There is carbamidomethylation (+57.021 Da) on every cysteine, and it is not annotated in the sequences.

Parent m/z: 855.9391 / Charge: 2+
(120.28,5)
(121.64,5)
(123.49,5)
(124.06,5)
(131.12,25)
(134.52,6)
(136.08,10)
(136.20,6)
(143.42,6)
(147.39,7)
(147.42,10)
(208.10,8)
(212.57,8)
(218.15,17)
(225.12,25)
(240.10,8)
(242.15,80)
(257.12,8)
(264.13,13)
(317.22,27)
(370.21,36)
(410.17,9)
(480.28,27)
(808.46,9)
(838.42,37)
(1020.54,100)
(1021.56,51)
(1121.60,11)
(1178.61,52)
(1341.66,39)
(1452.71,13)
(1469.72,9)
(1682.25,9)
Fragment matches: {"1020.54": "y9", "242.15": "b2", "1178.61": "y11", "1341.66": "y12", "370.21": "b3", "317.22": "y3", "480.28": "y4", "225.12": "b2-NH3", "218.15": "y2", "1452.71": "y13-NH3", "1121.60": "y10", "136.08": "immonium Y", "1469.72": "y13", "808.46": "y7", "257.12": "int(QQ)"}
Best hit: LQQYGTPDNTLYVAK
Confidence: 99%
Could also be: none close
Cleavages seen: 9 of 14; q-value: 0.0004; Protein's organism: Trichoplusia ni; Peptide ends: one end was not made by the enzyme

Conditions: Species listed for the study: Spodoptera frugiperda and Trichoplusia ni. Recorded for this sample: strain: High Five; material: cells; extract: tryptic peptides, high pH reversed-phase prefractionated; method: MaxQuant Andromeda peak list, HCD FTMS. Proteolytic enzyme: trypsin. Fragments with a clear isotope pattern were recalculated as singly charged ions.